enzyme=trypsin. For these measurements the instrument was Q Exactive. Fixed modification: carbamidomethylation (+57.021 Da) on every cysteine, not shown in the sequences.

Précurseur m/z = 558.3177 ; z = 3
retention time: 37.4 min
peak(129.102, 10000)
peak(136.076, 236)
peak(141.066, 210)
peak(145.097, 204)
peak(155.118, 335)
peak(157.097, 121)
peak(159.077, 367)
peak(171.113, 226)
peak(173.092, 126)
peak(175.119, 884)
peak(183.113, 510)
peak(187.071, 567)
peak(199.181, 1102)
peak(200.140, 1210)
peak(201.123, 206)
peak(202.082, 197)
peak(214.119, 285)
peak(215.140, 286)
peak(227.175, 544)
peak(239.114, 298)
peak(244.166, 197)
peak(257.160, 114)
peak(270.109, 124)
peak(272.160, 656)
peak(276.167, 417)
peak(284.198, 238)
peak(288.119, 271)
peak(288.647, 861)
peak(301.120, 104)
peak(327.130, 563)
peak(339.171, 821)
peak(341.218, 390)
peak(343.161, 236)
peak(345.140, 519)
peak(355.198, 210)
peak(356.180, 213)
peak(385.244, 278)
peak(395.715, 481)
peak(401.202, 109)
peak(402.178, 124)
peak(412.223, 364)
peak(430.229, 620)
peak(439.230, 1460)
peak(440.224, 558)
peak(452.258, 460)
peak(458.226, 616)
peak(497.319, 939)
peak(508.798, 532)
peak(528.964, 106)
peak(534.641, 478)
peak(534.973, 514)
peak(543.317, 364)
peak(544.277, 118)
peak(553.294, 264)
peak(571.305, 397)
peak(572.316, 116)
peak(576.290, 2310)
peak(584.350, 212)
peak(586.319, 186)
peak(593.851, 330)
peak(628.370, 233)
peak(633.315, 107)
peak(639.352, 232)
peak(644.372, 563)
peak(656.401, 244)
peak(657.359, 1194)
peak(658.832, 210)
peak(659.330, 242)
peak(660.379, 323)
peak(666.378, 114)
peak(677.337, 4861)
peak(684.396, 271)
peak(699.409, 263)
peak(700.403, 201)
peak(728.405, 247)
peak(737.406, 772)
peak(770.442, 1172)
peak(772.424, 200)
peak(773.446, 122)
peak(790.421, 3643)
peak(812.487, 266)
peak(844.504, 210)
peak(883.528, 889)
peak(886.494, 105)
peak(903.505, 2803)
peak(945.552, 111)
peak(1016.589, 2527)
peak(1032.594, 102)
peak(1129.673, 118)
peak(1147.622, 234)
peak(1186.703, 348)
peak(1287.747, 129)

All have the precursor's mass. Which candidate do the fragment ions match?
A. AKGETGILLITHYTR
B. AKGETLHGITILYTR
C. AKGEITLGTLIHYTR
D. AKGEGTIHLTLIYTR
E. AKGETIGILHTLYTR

Option A: AKGETGILLITHYTR. Matched b and y ions by option: 25 for A, 10 for B, 13 for C, 13 for D and 19 for E.

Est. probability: 99%
Assignments:
136.08: imm. Y
141.07: int TG-H2O
159.08: int TG
171.11: int GI
175.12: y1
183.11: b2-NH3
187.07: int GE
200.14: b2
215.14: int IT
239.11: int TH
257.16: b3
270.11: int GET-H2O
272.16: int TGI
276.17: y2
284.20: int GIL
288.12: int GET
288.65: y4(2+)
339.17: y5(2+)
345.14: int GETG
385.24: int TGIL
395.72: y6(2+)
401.20: int ETGI
402.18: int THY
439.23: y3
452.26: y7(2+)
508.80: y8(2+)
534.64: y14(3+)
534.97: y14(3+) 13C
544.28: b6
576.29: y4
593.85: y10(2+)
639.35: b7-H2O
644.37: y11(2+)
657.36: b7
659.33: y5-H2O
677.34: y5
728.41: y13-H2O(2+)
737.41: y13(2+)
770.44: b8
790.42: y6
883.53: b9
903.51: y7
1016.59: y8
1129.67: y9
1186.70: y10
1287.75: y11
Apparently also in the isolation window: ILSGGVDSTALYPPKR/3 at m/z 558.65, with b2 227.18, y4 497.32, y5 660.38, y7 844.50, y8 945.55